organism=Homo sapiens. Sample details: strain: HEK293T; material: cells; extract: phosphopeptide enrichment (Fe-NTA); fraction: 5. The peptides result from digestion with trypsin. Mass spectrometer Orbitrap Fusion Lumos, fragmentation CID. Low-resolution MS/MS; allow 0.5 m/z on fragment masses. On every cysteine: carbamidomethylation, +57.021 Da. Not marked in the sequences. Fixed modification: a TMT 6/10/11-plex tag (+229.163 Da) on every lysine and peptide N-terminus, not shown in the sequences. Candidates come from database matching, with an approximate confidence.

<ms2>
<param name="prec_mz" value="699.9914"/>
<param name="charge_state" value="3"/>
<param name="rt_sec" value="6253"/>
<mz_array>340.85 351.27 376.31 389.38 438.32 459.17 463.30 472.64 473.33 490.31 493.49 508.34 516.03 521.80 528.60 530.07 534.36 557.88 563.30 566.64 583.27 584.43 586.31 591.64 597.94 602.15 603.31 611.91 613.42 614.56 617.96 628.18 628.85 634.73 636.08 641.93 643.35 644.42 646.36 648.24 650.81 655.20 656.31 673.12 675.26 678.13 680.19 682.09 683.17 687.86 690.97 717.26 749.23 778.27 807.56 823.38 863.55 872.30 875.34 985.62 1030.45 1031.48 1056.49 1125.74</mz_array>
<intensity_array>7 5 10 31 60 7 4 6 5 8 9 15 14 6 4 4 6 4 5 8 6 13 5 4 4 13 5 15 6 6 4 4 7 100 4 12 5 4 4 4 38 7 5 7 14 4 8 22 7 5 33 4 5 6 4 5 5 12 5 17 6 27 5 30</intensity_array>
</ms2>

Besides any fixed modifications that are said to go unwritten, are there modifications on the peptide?
Yes, the peptide has phosphorylation on S8 and phosphorylation on S12.

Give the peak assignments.
mz,ion
584.43,y6
778.27,y8 +PP
875.34,y9 +P
438.32,y9^2+
521.80,y10^2+ +S(+79.97)
872.30,b5
985.62,b6 +L
493.49,b6^2+
583.27,y7-98
340.85,y8-98^2+
508.34,y11-98^2+
1125.74,b8-98
611.91,b9-98^2+
389.38,y9-98^2+ or y8^2+

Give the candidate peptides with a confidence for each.
WLDDLLAS(+79.97)PPPS(+79.97)GGGAR - 99%

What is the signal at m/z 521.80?
Ion: y10^2+. m/z: 521.80. Corresponds to the last 10 residues (SPPPSGGGAR), charge 2+.

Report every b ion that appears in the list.
b5 and b6.